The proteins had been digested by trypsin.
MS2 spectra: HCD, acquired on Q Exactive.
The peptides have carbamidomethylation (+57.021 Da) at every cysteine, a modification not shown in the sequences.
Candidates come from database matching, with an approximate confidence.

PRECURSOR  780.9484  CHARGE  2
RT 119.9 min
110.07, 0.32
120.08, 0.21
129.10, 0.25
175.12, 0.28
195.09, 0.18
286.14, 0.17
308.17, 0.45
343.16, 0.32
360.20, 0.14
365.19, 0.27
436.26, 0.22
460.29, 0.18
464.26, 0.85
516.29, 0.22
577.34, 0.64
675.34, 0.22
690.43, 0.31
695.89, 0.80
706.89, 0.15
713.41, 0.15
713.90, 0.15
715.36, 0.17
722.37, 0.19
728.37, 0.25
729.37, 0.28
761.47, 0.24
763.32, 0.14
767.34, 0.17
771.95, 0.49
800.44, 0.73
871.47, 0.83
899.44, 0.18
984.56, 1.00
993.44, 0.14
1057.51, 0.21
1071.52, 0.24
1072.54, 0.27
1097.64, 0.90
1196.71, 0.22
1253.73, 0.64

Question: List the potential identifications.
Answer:
#1 IGHGVILAGQVGVANR | almost certain

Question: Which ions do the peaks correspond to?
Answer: 984.56 -> y10; 1097.64 -> y11; 464.26 -> b5; 871.47 -> y9; 695.89 -> y14++; 800.44 -> y8; 1253.73 -> y13; 577.34 -> b6; 771.95 -> precursor-H2O++; 308.17 -> b3; 110.07 -> imm(H); 690.43 -> b7; 175.12 -> y1; 365.19 -> b4; 761.47 -> b8; 516.29 -> y5; 1196.71 -> y12; 436.26 -> a5; 195.09 -> internal GH; 360.20 -> y3

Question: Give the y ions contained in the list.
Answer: y1, y3, y5, y8, y9, y10, y11, y12, y13 and y14.

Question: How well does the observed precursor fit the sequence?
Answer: Calc. m/z 780.9521, error -4.7 ppm.